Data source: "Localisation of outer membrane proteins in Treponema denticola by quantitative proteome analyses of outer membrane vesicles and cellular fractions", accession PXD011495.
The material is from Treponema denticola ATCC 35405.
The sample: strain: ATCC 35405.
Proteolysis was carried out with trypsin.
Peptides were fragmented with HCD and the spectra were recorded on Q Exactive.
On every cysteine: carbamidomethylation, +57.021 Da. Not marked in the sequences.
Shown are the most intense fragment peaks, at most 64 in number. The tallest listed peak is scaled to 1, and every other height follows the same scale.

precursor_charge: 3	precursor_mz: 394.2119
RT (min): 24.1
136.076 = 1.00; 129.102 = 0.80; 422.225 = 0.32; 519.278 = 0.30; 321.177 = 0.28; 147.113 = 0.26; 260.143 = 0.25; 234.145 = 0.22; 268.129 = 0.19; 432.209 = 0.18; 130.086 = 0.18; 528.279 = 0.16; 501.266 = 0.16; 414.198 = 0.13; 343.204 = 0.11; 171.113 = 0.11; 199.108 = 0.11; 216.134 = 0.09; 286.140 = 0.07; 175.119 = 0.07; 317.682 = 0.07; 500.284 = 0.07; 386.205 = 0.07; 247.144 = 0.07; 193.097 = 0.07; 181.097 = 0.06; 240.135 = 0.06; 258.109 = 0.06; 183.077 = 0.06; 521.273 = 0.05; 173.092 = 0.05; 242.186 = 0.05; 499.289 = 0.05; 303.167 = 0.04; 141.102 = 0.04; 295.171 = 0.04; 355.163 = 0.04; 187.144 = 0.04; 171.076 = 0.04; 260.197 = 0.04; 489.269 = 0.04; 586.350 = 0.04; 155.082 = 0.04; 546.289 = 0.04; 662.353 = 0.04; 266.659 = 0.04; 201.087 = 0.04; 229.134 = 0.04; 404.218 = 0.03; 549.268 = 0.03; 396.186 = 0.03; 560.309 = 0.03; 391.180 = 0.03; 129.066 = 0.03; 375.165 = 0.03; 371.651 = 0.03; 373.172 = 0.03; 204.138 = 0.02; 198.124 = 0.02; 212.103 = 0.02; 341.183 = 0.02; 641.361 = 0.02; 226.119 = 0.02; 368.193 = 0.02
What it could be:
1. LKEAGYPTSSK: 99%
Modifications: none | Molecular formula: C52H85N13O18 | Mass error: +0.3 ppm | Intensity explained: 73% | Bond coverage: 7 of 10 | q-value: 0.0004 | Precursor neutral mass: 1179.614 Da
Fragment matches:
129.066 → int AG
129.102 → y1-H2O
130.086 → y1-NH3
136.076 → imm. Y
147.113 → y1
171.113 → int PT-CO
173.092 → int EA-CO
181.097 → int PT-H2O
183.077 → int EA-H2O
199.108 → int PT
201.087 → int EA
216.134 → y2-H2O
234.145 → y2
242.186 → b2
258.109 → int EAG
260.143 → y5²⁺
268.129 → int PTS-H2O
286.140 → int PTS
303.167 → y3-H2O
321.177 → y3
373.172 → int PTSS
386.205 → int KEAG
404.218 → y4-H2O
422.225 → y4
499.289 → b5
501.266 → y5-H2O
519.278 → y5
662.353 → b6